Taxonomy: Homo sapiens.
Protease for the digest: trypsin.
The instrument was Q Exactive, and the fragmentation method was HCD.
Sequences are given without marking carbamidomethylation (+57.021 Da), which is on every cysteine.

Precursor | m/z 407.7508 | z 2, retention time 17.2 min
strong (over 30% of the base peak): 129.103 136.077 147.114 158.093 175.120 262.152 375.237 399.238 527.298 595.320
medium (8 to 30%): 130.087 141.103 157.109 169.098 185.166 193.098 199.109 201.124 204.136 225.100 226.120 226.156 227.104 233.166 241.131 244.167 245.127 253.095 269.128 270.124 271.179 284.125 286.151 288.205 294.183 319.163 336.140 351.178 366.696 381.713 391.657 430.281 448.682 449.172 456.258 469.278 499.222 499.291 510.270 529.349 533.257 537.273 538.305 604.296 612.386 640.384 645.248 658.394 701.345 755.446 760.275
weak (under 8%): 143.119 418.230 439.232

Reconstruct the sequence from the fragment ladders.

Precursor: m/z 407.7508; charge: 2+; neutral mass: 813.487 Da.

y series, C-terminal end first, starting from the mass of water plus a proton (19.018):
y1 175.120: +156.102 = R
y2 288.205: +113.085 = L/I
y4 430.281: +142.076 = perhaps A + A
y5 529.349: +99.068 = V
y6 658.394: +129.045 = E
The gap from the last y ion to the whole peptide (MH+) is 156.10, which corresponds to R

b fragments, read from the N-terminus, starting with one proton (1.007):
b2 286.151: +285.144 = tentatively E + R, or V + W, order unknown
b4 456.258: +170.107 = tentatively A + V, or G + L/I, order unknown
b5 527.298: +71.040 = A
b6 640.384: +113.086 = L/I
Gap from the last b ion to MH+ - H2O: 156.10 = R

The complement of y 430.281 lies 71.04 from b 456.258: A

Calculated mass 813.482 Da; matched peptide REVAALR. The mass differences alone cannot distinguish L from I.

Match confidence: 99%
Peak assignments:
| m/z | ion |
|---|---|
| 175.120 | y1+ |
| 399.238 | precursor-NH3++ |
| 527.298 | b5+ |
| 158.093 | y1-NH3+ |
| 612.386 | a6+ |
| 658.394 | y6+ |
| 640.384 | b6+ |
| 529.349 | y5+ |
| 510.270 | b5-NH3+ |
| 288.205 | y2+ |
| 456.258 | b4+ |
| 269.128 | b2-NH3+ |
| 157.109 | y1-H2O+ |
| 286.151 | b2+ |
| 430.281 | y4+ |
| 271.179 | y2-NH3+ |
| 439.232 | b4-NH3+ |